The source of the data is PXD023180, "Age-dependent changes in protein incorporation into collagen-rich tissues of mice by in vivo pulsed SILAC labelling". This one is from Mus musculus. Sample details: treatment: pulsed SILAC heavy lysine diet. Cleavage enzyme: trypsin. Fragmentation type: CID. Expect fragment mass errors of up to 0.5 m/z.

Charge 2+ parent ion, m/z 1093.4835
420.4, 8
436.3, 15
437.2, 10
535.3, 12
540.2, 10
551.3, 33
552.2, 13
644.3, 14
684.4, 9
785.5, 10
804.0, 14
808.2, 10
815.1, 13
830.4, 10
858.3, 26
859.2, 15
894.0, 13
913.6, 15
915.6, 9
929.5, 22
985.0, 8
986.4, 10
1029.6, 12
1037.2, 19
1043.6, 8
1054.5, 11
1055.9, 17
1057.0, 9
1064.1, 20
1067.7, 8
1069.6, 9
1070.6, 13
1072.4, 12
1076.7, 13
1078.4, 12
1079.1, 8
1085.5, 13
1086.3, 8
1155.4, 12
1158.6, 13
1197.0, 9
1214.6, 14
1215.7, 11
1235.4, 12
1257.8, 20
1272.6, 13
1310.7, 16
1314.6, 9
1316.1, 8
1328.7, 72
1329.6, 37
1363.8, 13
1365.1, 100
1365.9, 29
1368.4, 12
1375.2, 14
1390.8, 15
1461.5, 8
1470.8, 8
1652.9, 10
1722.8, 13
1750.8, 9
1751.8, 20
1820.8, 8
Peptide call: GGGGGGGGTGSRGGGGGGGGSSYVSSSR (0.99)
Mods: none
Calculated monoisotopic mass: 2184.9493 Da
Precursor error: +1.5 ppm
Matched intensity: 33%
Precursor neutral mass: 2184.952 Da
Peak labels:
y4: 436.3
y5: 535.3
b11-18: 684.4
y7: 785.5
y19^2+: 815.1
a12: 830.4
y21^2+: 894.0
y9: 929.5
y10: 986.4
b15: 1029.6
y11: 1043.6
b16-17: 1069.6
y14: 1214.6
y14 iso1: 1215.7
y16-18: 1310.7
b20: 1314.6
y16: 1328.7
y16 iso1: 1329.6
a24: 1722.8
b24: 1750.8
b25-17: 1820.8